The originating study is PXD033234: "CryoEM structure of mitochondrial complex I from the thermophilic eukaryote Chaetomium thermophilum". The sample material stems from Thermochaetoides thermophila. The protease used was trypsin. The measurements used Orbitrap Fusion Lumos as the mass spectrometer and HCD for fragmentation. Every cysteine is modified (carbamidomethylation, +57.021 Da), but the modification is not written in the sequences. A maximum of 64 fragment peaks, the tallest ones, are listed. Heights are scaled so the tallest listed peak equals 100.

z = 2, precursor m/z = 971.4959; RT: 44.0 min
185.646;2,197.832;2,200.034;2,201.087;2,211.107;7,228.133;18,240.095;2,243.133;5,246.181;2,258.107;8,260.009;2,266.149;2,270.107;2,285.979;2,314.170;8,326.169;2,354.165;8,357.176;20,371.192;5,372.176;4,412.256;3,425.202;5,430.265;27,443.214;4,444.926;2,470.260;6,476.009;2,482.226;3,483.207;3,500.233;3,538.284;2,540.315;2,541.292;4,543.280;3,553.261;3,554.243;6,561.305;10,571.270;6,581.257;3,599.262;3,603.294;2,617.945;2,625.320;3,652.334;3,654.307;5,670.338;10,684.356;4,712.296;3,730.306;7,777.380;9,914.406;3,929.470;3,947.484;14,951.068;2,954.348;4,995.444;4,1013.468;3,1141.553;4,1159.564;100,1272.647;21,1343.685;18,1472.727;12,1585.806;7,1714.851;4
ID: VQELEALPDGLSEMPSVK, probability 99%
Modifications: none
Molecular formula: C84H140N20O30S
Theoretical neutral mass: 1940.9765 Da
Precursor mass error: +0.4 ppm
Share of listed intensity explained: 78%
Protein match: Protein-serine/threonine kinase (CTHT_0013820, G0S1J5)
Protein positions: 93-110
Organism: Chaetomium thermophilum
Order not shown by the fragments: V1-Q2, P8-D9, G10-L11, S12-E13, P15-S16, V17-K18
Identified fragments:
m/z 201.087: internal EA
m/z 211.107: b2-NH3+
m/z 228.133: b2+
m/z 240.095: internal QE-H2O
m/z 243.133: internal EL
m/z 246.181: y2+
m/z 258.107: internal QE
m/z 270.107: internal PDG
m/z 314.170: internal LEA
m/z 326.169: internal LPD
m/z 354.165: internal ELE-H2O
m/z 357.176: b3+
m/z 371.192: internal QEL
m/z 372.176: internal ELE
m/z 412.256: y4-H2O+
m/z 430.265: y4+
m/z 443.214: internal ELEA
m/z 470.260: b4+
m/z 500.233: internal QELE
m/z 561.305: y5+
m/z 599.262: internal PDGLSE
m/z 652.334: b6-H2O+
m/z 670.338: b6+
m/z 777.380: y7+
m/z 929.470: y9-H2O+
m/z 947.484: y9+
m/z 1141.553: y11-H2O+
m/z 1159.564: y11+
m/z 1272.647: y12+
m/z 1343.685: y13+
m/z 1472.727: y14+
m/z 1585.806: y15+
m/z 1714.851: y16+